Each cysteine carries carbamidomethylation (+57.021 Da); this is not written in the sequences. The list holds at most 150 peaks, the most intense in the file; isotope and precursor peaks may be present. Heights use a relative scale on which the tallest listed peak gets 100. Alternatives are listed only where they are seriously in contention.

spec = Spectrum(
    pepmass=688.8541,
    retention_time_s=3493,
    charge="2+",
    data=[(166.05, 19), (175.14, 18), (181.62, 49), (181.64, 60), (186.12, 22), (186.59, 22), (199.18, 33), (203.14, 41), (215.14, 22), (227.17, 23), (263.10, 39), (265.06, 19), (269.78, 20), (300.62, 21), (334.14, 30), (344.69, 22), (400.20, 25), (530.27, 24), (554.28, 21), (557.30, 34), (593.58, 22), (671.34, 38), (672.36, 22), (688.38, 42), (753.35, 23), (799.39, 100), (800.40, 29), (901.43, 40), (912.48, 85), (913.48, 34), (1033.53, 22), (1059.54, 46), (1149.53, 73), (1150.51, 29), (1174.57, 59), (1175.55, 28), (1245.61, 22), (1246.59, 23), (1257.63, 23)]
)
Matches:
#1 KADEINQIFDAI: confident, 99%
Mass error: -3.4 ppm
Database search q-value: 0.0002
Protein match: Aminopeptidase 2, mitochondrial (APE2, P32454)
Taxon: Saccharomyces cerevisiae
Measured neutral mass: 1375.694 Da
Termini: one end was not made by the enzyme
Fragment annotation: b7 at 799.39, b8 at 912.48, b10 at 1174.57, b9 at 1059.54, y2 at 203.14, b6 at 671.34, b8+i at 913.48, b5 at 557.30, int(FDA) at 334.14, b7+i at 800.40, b7(2+) at 400.20, b11 at 1245.61

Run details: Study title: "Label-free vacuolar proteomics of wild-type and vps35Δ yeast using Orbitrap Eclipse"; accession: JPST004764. The sample was taken from Saccharomyces cerevisiae. Sample conditions: strain: BY4741; material: isolated vacuoles; genotype: wild type; time: stationary phase. The digesting enzyme was trypsin. Instrument used: Orbitrap Eclipse. Fragmentation used: HCD.